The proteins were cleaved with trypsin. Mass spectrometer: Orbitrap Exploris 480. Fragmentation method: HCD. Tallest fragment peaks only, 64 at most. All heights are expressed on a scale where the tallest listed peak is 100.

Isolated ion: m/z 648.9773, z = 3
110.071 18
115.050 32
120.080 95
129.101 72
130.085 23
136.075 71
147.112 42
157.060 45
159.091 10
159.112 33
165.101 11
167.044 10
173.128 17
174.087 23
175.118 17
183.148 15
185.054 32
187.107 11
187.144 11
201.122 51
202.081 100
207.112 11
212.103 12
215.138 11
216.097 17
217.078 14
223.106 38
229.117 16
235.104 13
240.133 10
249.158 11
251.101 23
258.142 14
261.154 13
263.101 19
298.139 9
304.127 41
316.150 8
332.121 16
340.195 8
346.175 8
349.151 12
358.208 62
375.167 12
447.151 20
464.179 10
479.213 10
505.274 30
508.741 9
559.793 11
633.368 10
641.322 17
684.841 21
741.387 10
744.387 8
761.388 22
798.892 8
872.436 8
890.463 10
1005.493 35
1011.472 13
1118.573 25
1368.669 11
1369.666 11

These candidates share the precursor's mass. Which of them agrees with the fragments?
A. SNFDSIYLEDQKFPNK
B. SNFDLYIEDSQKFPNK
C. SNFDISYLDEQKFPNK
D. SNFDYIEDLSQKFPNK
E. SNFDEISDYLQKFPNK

Pick C, SNFDISYLDEQKFPNK.

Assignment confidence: high, 99%
Assigned peaks: y1 147.112, y2 261.154, y3 358.208, y4 505.274, y5 633.368, y7 890.463, y8 1005.493, y9 1118.573, y9^2+ 559.793, y10^2+ 641.322, y11 1368.669, y11^2+ 684.841, y12^2+ 741.387, y13^2+ 798.892, y14^2+ 872.436, b2 202.081, b3 349.151, b4 464.179, y1-H2O 129.101, y1-NH3 130.085, y3-H2O 340.195, b2-NH3 185.054, b3-NH3 332.121, b4-NH3 447.151, a2 174.087, internal IS-CO 173.128, internal IS 201.122, internal PN 212.103, internal SY-CO 223.106, internal DI 229.117, internal FD-CO 235.104, internal SY 251.101, internal FD 263.101, internal DIS-H2O 298.139, internal DIS 316.150, internal DISY 479.213, immonium F 120.080, immonium Y 136.075, y11 iso1 1369.666